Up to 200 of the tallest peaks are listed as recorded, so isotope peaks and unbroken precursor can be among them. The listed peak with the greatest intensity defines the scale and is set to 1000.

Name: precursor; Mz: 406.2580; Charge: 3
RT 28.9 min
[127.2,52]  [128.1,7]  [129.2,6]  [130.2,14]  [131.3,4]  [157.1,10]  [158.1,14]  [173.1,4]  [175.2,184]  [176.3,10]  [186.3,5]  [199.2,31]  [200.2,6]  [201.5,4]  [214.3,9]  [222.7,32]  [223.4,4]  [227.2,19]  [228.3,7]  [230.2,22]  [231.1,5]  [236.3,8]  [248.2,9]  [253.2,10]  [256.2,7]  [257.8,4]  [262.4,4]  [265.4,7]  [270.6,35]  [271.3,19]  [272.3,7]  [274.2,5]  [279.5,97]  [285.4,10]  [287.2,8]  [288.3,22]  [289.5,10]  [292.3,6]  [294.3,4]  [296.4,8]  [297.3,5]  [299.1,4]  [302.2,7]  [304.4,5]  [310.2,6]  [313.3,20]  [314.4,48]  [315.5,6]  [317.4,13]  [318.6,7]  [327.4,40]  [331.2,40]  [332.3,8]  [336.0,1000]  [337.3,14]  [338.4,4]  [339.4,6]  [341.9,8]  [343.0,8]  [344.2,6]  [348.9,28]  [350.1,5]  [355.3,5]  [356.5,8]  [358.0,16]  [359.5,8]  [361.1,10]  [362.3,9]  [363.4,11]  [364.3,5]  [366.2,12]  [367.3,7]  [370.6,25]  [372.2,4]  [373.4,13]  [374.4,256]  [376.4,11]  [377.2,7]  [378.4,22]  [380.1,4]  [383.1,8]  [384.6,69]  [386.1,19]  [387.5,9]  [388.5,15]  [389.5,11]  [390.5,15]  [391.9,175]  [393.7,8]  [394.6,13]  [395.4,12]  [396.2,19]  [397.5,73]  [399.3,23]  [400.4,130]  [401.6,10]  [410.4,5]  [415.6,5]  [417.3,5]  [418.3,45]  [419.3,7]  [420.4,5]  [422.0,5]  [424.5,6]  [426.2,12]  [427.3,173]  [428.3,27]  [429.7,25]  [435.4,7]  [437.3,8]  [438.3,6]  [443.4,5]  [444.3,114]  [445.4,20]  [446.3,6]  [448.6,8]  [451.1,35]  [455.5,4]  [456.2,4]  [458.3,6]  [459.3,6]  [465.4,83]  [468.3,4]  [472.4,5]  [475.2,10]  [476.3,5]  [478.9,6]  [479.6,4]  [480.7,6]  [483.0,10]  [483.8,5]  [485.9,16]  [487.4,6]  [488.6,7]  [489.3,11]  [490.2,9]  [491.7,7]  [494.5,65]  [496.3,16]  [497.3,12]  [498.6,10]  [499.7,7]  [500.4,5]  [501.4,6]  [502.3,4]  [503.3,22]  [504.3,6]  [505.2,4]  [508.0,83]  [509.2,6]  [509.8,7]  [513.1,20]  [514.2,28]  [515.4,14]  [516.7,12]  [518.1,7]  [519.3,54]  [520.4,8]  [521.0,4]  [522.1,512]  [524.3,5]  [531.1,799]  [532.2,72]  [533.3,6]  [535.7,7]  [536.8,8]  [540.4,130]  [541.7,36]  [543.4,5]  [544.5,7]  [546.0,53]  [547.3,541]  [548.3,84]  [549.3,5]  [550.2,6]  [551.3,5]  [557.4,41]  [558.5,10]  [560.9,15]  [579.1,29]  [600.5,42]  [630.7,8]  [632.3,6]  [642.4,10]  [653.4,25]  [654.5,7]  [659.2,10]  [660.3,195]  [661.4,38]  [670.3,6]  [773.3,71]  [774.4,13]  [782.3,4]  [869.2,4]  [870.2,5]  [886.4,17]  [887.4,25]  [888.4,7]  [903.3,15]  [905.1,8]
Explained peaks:
ion	m/z
y(1)	175.2
y(4)^2	279.5
y(2)	288.3
b(1)	331.2
p-H2O^3	400.4
y(3)-NH3 or b(2)-NH3	427.3
y(3) or b(2)	444.3
b(6)^2	465.4
b(7)^2	522.1
y(4)-NH3	540.4
y(4)	557.4
y(4) isotope	558.5
b(4)	660.3
b(4) isotope	661.4
Ranking:
1. (tmt)-TLTDLRLR, firm
Monoisotopic mass: 1215.7502 Da; Share of listed intensity explained: 25%; Bonds covered: 4 of 7; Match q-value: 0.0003; Residues the ladder does not order: L2-D4, L5-R6

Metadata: Species sampled: Homo sapiens. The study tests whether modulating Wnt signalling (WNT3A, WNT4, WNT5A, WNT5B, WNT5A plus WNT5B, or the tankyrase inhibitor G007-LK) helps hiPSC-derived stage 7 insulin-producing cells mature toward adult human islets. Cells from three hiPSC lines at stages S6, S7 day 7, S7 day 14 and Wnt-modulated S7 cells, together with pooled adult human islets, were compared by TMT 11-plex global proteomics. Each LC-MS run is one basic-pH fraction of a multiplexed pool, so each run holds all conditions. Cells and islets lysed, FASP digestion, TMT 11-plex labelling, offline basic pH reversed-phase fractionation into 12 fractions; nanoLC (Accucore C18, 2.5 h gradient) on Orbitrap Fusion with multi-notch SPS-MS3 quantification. Sample details: run type: fraction series; material: hiPSC-derived pancreatic endocrine cells and adult pancreatic islets (mixed in TMT pool); extract: basic pH reversed-phase peptide fraction. The protein sample was treated with trypsin for digestion. Instrument: Orbitrap Fusion; fragmentation: CID. Expect fragment mass errors of up to 0.5 m/z.